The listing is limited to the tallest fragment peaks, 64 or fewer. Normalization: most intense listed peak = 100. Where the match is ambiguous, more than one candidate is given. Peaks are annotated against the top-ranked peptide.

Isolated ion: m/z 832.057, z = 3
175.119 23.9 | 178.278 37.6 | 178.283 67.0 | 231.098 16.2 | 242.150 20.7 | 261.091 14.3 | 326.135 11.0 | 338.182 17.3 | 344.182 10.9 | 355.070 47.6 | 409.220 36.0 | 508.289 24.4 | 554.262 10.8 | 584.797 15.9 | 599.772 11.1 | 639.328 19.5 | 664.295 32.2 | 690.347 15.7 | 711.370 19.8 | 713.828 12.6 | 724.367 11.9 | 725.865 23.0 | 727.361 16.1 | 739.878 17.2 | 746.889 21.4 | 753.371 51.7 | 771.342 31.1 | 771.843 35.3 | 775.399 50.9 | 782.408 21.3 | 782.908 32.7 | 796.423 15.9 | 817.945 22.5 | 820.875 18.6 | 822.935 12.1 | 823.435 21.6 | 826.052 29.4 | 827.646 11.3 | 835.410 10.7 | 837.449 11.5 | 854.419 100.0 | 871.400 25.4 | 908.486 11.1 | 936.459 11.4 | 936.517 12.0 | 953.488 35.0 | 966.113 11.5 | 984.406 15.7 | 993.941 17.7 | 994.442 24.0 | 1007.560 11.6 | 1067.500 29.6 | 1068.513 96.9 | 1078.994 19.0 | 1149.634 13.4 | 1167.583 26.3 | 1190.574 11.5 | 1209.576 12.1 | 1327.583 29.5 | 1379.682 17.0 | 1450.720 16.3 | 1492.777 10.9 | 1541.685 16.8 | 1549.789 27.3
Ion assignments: 175.12 = y1 | 231.10 = b2 | 261.09 = internal ME | 338.18 = y2 | 344.18 = b3 | 409.22 = y3 | 508.29 = y4 | 599.77 = b10++ | 639.33 = y5 | 664.30 = b11++ | 713.83 = b12++ | 753.37 = y6 | 771.34 = b13++ | 771.84 = b13++ 13C | 820.88 = b14++ | 826.05 = precursor-H2O+++ | 835.41 = b7 | 854.42 = y7 | 871.40 = b15++ | 936.46 = b8 | 953.49 = y8 | 993.94 = b17++ | 994.44 = b17++ 13C | 1067.50 = b9 | 1068.51 = y9 | 1078.99 = b19++ | 1167.58 = y10 | 1327.58 = b11 | 1541.69 = b13
Candidates, best first:
1. TEIPHAWTMMEVDVTNMVAYR, 99%
PTMs: none | Molecular formula: C109H168N28O33S3 | Intensity explained: 54% | Backbone bonds with an ion: 16 of 20 | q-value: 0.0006 | Species: Bacillus subtilis

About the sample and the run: The sample comes from Bacillus subtilis subsp. subtilis str. 168. The protease here was trypsin. Recorded on Orbitrap Fusion Lumos.